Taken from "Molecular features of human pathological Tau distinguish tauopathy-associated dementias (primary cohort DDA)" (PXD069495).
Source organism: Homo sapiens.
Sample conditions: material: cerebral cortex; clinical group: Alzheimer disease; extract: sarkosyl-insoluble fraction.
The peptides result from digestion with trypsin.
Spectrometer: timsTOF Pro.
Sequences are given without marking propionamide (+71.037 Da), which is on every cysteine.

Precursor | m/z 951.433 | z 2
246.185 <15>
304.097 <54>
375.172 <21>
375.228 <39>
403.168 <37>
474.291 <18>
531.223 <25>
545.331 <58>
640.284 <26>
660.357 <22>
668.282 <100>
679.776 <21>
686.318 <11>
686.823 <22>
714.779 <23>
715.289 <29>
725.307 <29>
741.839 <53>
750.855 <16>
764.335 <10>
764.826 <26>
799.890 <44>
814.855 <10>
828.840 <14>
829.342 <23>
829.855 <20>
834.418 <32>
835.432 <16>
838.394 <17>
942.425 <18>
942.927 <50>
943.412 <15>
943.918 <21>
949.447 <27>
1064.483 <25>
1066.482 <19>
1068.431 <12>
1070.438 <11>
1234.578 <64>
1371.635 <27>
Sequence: CEVQHGIDDSSDAVEVK
Estimated confidence: secure, 99%
Molecular formula: C77H124N22O32S
Bonds covered: 13 of 16
From protein: Brevican core protein (BCAN, Q96GW7)
Location: 137-153
Observed mass: 1900.851 Da
Order taken from the database: C1-E2, V16-K17
Ions assigned: 668.282 (b5+), 1234.578 (y12+), 545.331 (y5+), 304.097 (b2+), 741.839 (y14-NH3++), 942.927 (p-NH3++), 799.890 (y15++), 375.228 (y3+), 403.168 (b3+), 834.418 (y8+), 725.307 (b6+), 1371.635 (y13+), 949.447 (y9+), 640.284 (a5+), 531.223 (b4+), 1064.483 (y10+), 829.342 (b15++ iso1), 714.779 (b13++), 660.357 (y6+), 375.172 (a3+), 474.291 (y4+), 942.425 (p-H2O++), 838.394 (b7+), 246.185 (y2+), 828.840 (b15++), 1068.431 (b9+), 686.318 (y13++), 764.335 (b14++)